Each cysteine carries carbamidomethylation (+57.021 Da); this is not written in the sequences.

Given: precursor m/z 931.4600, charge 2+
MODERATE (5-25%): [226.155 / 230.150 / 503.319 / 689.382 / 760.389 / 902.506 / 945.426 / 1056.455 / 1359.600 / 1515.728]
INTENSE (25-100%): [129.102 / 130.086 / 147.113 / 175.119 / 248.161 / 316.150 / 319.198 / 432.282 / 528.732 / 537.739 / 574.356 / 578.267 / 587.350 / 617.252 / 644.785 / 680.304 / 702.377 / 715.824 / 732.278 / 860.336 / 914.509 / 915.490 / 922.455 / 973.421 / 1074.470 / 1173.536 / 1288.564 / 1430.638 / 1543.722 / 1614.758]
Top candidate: RDETDDQITVDAALATK (confidence 99%)
Modified residues: none
Elemental formula: C76H128N22O32
Calculated mass: 1860.9065 Da
Precursor error: -0.6 ppm
Cleavages seen: 12 of 16
Measured neutral mass: 1860.905 Da
Residues whose order the peaks leave open: R1-D5
What each peak is: {"y1": 147.11, "y2": 248.16, "y3": 319.20, "y4": 432.28, "y5": 503.32, "y6": 574.36, "y7": 689.38, "b5": 617.25, "b6": 732.28, "b7": 860.34, "b8": 973.42, "b9": 1074.47, "b9^2": 537.74, "b10": 1173.54, "b11": 1288.56, "b11^2": 644.79, "b12": 1359.60, "b12^2": 680.30, "b13": 1430.64, "b13^2": 715.82, "b14": 1543.72, "b15": 1614.76, "y1-18": 129.10, "y1-17": 130.09, "y2-18": 230.15, "b9-18": 1056.46, "b9-18^2": 528.73, "b10-18^2": 578.27, "a8": 945.43, "a14": 1515.73, "precursor-18^2": 922.46, "int. TVD": 316.15}

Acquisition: Digestion of the proteins employed trypsin. Peptides were fragmented with HCD and the spectra were recorded on Orbitrap Exploris 480.